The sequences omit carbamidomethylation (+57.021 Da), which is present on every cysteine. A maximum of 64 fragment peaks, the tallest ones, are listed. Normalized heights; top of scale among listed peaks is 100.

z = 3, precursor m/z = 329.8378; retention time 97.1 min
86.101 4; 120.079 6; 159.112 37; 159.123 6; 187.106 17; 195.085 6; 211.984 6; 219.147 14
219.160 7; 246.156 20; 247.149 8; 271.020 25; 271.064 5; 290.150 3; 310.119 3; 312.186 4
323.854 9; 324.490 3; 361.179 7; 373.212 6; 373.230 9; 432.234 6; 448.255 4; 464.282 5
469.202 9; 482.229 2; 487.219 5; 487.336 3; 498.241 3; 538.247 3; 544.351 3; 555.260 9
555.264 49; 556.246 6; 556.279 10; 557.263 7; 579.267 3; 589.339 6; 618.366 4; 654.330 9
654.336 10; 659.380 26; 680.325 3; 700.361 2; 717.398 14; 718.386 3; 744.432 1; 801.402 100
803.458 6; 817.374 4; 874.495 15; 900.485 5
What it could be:
1. SVFVGHDAR (99%)
PTMs: none
Monoisotopic mass: 986.4934 Da
Intensity explained: 46%
Bonds covered: 6 of 8
Identified fragments:
120.079	immonium F
159.112	a2
187.106	b2
246.156	y2
361.179	y3
498.241	y4
555.264	y5
654.330	y6
801.402	y7

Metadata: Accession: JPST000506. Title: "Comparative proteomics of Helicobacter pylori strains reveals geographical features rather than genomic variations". The digestion used trypsin.